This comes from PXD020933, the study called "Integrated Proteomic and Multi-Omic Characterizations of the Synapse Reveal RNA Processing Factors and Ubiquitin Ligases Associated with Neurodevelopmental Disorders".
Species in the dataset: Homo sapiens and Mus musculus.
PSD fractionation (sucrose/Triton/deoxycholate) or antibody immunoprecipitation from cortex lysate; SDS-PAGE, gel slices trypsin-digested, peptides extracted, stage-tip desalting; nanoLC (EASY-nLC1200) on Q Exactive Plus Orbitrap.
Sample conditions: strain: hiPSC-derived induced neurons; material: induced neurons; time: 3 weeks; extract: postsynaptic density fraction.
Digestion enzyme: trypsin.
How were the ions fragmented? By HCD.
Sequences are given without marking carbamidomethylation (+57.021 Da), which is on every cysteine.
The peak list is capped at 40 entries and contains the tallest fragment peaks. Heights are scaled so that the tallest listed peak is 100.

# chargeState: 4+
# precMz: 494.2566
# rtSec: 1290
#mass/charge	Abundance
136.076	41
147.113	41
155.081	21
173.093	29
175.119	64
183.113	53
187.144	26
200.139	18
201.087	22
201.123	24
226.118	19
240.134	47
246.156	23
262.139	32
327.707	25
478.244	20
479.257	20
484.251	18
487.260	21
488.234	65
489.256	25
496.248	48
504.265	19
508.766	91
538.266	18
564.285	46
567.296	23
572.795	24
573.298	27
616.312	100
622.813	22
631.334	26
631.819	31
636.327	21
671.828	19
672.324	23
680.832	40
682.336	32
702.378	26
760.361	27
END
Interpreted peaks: y1 = 175.119 | y9(2+) = 508.766 | y10(2+) = 572.795 | y11(2+) = 616.312 | y12(2+) = 680.832 | y10-17(2+) = 564.285 | y12-18(2+) = 671.828 | y12-17(2+) = 672.324 | b2-18 = 240.134 | y10(2+) 13C = 573.298
Proposed peptide: EKVASVESQGQEISGNRR
P(correct): 90%
Monoisotopic mass: 1972.9926 Da | Mass error: +2.4 ppm | Backbone bonds with an ion: 5 of 17 | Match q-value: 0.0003 | Protein: Myomegalin (PDE4DIP, Q5VU43) | Precursor neutral mass: 1972.997 Da